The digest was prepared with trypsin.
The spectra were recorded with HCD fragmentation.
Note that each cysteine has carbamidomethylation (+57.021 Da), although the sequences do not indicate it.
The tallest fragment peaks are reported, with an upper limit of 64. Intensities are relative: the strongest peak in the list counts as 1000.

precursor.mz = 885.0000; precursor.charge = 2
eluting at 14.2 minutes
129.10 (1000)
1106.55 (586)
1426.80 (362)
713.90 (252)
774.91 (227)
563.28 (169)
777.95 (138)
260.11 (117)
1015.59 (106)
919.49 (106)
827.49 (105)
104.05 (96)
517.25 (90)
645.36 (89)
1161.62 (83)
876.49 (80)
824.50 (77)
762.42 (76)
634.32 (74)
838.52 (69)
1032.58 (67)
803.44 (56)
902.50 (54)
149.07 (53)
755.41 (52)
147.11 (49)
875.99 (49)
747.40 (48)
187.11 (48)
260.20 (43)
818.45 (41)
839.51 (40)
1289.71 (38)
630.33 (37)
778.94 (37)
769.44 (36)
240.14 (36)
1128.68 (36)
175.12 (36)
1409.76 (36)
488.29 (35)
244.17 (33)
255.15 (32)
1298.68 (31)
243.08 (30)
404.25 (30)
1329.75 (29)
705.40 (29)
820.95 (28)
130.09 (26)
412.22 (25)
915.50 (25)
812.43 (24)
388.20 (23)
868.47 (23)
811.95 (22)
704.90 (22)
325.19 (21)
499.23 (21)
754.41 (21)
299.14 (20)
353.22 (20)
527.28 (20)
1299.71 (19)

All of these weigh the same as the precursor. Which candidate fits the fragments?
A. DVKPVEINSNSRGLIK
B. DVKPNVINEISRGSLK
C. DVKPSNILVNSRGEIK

C
Matched b and y fragment ions: 9 for A, 10 for B and 15 for C.

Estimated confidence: 0.99
Peak assignments: 129.10 is y1-H2O, 1426.80 is y13, 713.90 is y13++, 777.95 is y14++, 1015.59 is y9, 827.49 is y15++, 876.49 is precursor-NH3++, 803.44 is y7, 902.50 is y8, 755.41 is b14++, 147.11 is y1, 875.99 is precursor-H2O++, 187.11 is a2, 260.20 is y2, 769.44 is y14-NH3++, 1128.68 is y10, 1409.76 is y13-NH3, 1329.75 is y12, 705.40 is y13-NH3++, 130.09 is y1-NH3, 412.22 is internal PSNI, 811.95 is b15++, 704.90 is y13-H2O++, 325.19 is b3-H2O, 754.41 is b7, 299.14 is internal PSN, 527.28 is b5